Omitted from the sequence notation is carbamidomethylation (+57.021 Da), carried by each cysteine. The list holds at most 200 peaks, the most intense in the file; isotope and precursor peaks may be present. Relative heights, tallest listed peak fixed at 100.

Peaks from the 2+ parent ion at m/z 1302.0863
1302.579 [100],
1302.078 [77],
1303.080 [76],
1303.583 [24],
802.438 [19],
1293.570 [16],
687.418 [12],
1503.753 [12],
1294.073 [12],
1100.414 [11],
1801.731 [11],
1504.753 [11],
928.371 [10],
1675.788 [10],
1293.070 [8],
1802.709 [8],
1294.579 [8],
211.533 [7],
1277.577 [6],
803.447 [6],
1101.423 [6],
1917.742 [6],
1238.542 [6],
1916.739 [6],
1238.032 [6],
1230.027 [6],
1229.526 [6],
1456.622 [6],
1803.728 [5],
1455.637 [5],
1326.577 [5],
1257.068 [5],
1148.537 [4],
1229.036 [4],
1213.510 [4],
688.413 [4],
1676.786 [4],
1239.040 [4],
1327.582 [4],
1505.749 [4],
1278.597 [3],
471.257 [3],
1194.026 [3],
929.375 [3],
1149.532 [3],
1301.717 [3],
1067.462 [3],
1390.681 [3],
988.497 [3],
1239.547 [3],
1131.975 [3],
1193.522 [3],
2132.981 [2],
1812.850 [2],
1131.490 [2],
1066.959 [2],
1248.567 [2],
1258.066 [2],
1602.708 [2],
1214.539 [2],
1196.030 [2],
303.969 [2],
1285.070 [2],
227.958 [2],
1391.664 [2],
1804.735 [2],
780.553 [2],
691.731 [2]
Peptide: VNKECCHGDLLECADDRAELAK
Probability: 0.99
Calculated monoisotopic mass: 2602.1574 Da
Explained intensity: 83%
Precursor neutral mass: 2602.158 Da
Ions assigned: 1302.579 (prec(2+) M+1) | 1302.078 (prec(2+)) | 1303.080 (prec(2+) M+2) | 1303.583 (prec(2+) M+3) | 802.438 (y7) | 1293.570 (prec-NH3(2+)) | 687.418 (y6) | 1503.753 (y13) | 1294.073 (prec-NH3(2+) M+1) | 1100.414 (b9) | 1801.731 (b15) | 1504.753 (y13 M+1) | 928.371 (b7) | 1675.788 (y15) | 1293.070 (prec-H2O(2+)) | 1294.579 (prec-NH3(2+) M+2) | 1277.577 (y11) | 803.447 (y7 M+1) | 1101.423 (b9 M+1) | 1917.742 (b16 M+1) | 1916.739 (b16) | 1455.637 (b12) | 1326.577 (b11) | 1148.537 (y10) | 1229.036 (b21(2+)) | 1213.510 (b10) | 1676.786 (y15 M+1) | 1327.582 (b11 M+1) | 1505.749 (y13 M+2) | 471.257 (b4) | 1194.026 (b20(2+) M+1) | 929.375 (b7 M+1) | 1149.532 (y10 M+1) | 1067.462 (y18(2+) M+1) | 1390.681 (y12) | 988.497 (y9) | 1193.522 (b20(2+)) | 1812.850 (y16) | 1131.490 (y19(2+)) | 1066.959 (y18(2+))

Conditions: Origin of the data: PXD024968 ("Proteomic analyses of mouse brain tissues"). The sample was sourced from Mus musculus. The study examines brain proteome changes in a creatine transporter (Slc6a8) knockout mouse model of creatine transporter deficiency and the effect of intranasal dodecyl creatine ester treatment. Label-free proteomics was done on cortex, hippocampus, cerebellum, brain stem and muscle from wild-type, vehicle-treated knockout and treated knockout mice (8 per group). This run set holds vehicle-treated knockout and wild-type mice. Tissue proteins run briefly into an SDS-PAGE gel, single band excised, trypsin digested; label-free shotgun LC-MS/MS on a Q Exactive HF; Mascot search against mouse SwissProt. Digestion was done with trypsin. Spectra from Q Exactive HF, fragmentation method HCD.